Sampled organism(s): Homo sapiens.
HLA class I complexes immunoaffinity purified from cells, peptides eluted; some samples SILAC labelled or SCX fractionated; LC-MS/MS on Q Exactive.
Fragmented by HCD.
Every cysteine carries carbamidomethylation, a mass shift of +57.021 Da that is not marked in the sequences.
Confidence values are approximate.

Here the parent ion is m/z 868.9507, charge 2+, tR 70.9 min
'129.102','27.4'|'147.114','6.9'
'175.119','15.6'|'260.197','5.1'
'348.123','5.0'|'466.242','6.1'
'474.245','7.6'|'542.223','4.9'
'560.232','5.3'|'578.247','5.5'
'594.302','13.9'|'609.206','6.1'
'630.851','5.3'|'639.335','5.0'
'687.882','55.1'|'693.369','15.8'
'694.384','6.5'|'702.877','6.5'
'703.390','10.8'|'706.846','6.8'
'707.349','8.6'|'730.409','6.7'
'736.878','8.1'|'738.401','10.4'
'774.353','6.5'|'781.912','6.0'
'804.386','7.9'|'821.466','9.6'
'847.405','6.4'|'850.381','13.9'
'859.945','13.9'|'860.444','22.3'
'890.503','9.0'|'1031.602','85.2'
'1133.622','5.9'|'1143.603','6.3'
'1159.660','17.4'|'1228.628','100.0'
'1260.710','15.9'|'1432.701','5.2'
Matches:
#1 SSSSQTQPLKVQYQR: high, 99%
PTMs: none; Elemental formula: C73H121N23O26; Monoisotopic mass: 1735.8853 Da; Mass error: +0.9 ppm; Bonds covered: 10 of 14; From protein: Golgin subfamily B member 1 (GOLGB1, Q14789); Residues: 2993-3007; Protein's organism: Homo sapiens; Observed mass: 1735.887 Da; Order taken from the database: S4-Q5, P8-L9, Y13-Q14
Ion assignments:
'129.102','27.4' "n/a"|'147.114','6.9' "n/a"
'175.119','15.6' "y1"|'260.197','5.1' "n/a"
'348.123','5.0' "n/a"|'466.242','6.1' "y3"
'474.245','7.6' "n/a"|'542.223','4.9' "n/a"
'560.232','5.3' "b6-H2O"|'578.247','5.5' "b6"
'594.302','13.9' "y4"|'609.206','6.1' "n/a"
'630.851','5.3' "y10^2"|'639.335','5.0' "n/a"
'687.882','55.1' "n/a"|'693.369','15.8' "y5"
'694.384','6.5' "n/a"|'702.877','6.5' "n/a"
'703.390','10.8' "n/a"|'706.846','6.8' "n/a"
'707.349','8.6' "n/a"|'730.409','6.7' "n/a"
'736.878','8.1' "n/a"|'738.401','10.4' "y12^2"
'774.353','6.5' "n/a"|'781.912','6.0' "y13^2"
'804.386','7.9' "n/a"|'821.466','9.6' "y6"
'847.405','6.4' "n/a"|'850.381','13.9' "n/a"
'859.945','13.9' "precursor-H2O^2"|'860.444','22.3' "precursor-NH3^2"
'890.503','9.0' "n/a"|'1031.602','85.2' "y8"
'1133.622','5.9' "n/a"|'1143.603','6.3' "b11"
'1159.660','17.4' "y9"|'1228.628','100.0' "n/a"
'1260.710','15.9' "y10"|'1432.701','5.2' "n/a"